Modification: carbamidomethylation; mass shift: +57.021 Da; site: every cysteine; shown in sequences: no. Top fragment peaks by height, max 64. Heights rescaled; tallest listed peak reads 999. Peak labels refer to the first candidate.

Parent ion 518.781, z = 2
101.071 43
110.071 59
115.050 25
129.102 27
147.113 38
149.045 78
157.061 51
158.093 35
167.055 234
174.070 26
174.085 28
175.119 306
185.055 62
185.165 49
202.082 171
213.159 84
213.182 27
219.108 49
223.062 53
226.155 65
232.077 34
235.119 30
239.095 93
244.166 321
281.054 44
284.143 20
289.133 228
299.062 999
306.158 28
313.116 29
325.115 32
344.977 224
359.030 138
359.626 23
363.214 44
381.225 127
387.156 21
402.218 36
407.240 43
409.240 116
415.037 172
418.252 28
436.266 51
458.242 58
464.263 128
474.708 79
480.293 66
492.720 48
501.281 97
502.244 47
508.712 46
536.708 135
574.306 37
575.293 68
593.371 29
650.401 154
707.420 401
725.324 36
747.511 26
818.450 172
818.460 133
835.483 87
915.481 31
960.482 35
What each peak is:
- imm(Q), 101.071
- imm(H), 110.071
- y(1)-H2O, 129.102
- y(1), 147.113
- a(2), 174.085
- b(2)-NH3, 185.055
- b(2), 202.082
- y(2)-H2O, 226.155
- y(2), 244.166
- b(3)-NH3, 313.116
- y(3)-H2O, 363.214
- y(3), 381.225
- b(4), 387.156
- internal GLVH, 407.240
- y(4), 480.293
- y(5), 593.371
- y(6), 650.401
- y(7), 707.420
- y(8)-NH3, 818.450
- y(8), 835.483
Leading candidate: SNQGGLVHPK (prob. 0.99)
Mods: none; Elemental formula: C44H73N15O14; Backbone bonds with an ion: 8 of 9; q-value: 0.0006; Observed mass: 1035.547 Da

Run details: The sample under study is from Mus musculus. Sample conditions: strain: EGFP-SSC cell line; material: spermatogonial stem cell lysate; treatment: H3S10ph peptide bait; time: 48 h differentiation co-culture; extract: biotin-streptavidin peptide pull-down, on-bead digest. Proteins were subjected to digestion with trypsin. The instrument was Orbitrap Fusion Lumos. The peak lists were processed by MaxQuant, which moves fragments of known charge to their 1+ m/z.